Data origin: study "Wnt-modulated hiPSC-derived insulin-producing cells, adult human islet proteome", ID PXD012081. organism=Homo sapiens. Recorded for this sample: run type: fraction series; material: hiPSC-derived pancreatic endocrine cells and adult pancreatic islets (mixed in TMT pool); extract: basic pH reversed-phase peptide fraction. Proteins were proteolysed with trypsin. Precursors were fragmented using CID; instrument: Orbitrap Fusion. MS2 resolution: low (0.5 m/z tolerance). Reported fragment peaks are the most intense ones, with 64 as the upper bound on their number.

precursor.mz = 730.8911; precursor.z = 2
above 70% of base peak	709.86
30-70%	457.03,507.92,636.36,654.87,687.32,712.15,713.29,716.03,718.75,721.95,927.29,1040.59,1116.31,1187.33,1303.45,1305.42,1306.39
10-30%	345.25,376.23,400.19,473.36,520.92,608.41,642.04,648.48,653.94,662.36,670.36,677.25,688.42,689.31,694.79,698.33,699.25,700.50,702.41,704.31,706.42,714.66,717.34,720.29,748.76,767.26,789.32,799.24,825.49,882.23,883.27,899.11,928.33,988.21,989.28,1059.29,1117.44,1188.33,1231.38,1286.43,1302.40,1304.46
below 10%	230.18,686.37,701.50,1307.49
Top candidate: [TMT6plex]-DGAYYQLFVR
How sure: 0.99
PTMs: a TMT 6/10/11-plex tag on the N-terminus
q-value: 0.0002
Taxon: Homo sapiens
Precursor neutral mass: 1459.768 Da
Order not shown by the fragments: none
Fragment annotation: 636.36 = b4, 721.95 = parent-H2O++, 1116.31 = y9, 927.29 = b6, 1040.59 = b7, 1187.33 = b8, 345.25 = b1, 1286.43 = b9, 825.49 = y6, 799.24 = b5, 473.36 = b3, 1117.44 = y9 iso1, 662.36 = y5, 1188.33 = b8 iso1, 1059.29 = y8, 608.41 = a4, 928.33 = b6 iso1